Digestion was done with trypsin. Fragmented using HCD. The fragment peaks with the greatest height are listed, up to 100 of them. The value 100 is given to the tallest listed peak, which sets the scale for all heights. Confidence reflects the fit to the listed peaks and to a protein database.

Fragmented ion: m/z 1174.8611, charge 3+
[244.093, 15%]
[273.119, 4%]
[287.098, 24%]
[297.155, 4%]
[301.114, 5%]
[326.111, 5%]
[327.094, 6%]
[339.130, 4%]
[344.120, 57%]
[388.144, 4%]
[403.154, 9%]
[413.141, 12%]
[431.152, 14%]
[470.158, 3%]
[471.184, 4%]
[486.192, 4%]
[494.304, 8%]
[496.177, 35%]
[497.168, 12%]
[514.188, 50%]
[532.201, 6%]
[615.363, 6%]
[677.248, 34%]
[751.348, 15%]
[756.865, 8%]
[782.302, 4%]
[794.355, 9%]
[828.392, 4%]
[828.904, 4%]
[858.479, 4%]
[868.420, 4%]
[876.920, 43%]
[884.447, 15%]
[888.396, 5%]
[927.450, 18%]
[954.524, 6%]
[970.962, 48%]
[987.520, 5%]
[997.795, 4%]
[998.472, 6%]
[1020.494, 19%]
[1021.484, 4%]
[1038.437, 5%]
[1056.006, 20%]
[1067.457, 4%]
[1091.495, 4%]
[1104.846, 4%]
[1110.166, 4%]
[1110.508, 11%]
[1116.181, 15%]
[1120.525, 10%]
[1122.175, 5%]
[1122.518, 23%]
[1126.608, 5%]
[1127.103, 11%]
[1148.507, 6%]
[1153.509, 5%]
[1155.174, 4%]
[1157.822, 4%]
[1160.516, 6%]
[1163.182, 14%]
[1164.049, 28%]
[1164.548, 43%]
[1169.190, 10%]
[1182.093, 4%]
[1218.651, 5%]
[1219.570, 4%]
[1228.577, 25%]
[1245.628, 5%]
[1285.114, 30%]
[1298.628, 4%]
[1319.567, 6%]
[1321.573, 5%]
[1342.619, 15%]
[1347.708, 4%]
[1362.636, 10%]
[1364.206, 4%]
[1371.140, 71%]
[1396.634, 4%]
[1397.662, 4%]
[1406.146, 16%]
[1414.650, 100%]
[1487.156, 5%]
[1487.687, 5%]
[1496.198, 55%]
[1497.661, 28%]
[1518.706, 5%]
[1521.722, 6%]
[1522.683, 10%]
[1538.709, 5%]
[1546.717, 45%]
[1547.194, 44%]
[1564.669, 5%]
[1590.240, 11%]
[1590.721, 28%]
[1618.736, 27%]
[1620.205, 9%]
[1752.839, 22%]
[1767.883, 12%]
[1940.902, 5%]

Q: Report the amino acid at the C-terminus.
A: Lysine, i.e. K.

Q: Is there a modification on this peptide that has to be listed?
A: Yes, the peptide is modified: carbamylation on the N-terminus.

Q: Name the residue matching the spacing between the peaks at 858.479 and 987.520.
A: The residue mass of glutamate (E) is 129.043, which matches the gap of 129.041.

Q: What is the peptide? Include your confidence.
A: (+43.01)-DQGSTYSGDLESEAVSTPHSWEEELNHYALK (99%)

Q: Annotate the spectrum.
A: internal QGS at 273.119, b2 at 287.098, b3-H2O at 326.111, b3-NH3 at 327.094, b3 at 344.120, a4 at 403.154, b4-H2O at 413.141, b4 at 431.152, y4 at 494.304, b5-H2O at 514.188, b5 at 532.201, b6-H2O at 677.248, y12-NH3++ at 751.348, b7 at 782.302, y13++ at 828.392, y7 at 858.479, y14-NH3++ at 868.420, y14++ at 876.920, y15++ at 927.450, y16++ at 970.962, y8 at 987.520, y17++ at 1020.494, y18++ at 1056.006, y19++ at 1120.525, y30+++ at 1122.175, y20++ at 1164.049, y20++ isotope at 1164.548, prec-NH3+++ at 1169.190, y21-H2O++ at 1219.570, y21++ at 1228.577, y10 at 1245.628, y22++ at 1285.114, y23++ at 1342.619, y24-NH3++ at 1362.636, y24++ at 1371.140, y25-NH3++ at 1406.146, y25++ at 1414.650, y26-H2O++ at 1487.156, y26-NH3++ at 1487.687, y26++ at 1496.198, y12 at 1518.706, y27++ at 1546.717, b15-H2O at 1564.669, y28++ at 1590.240, y29++ at 1618.736, y14 at 1752.839, y16 at 1940.902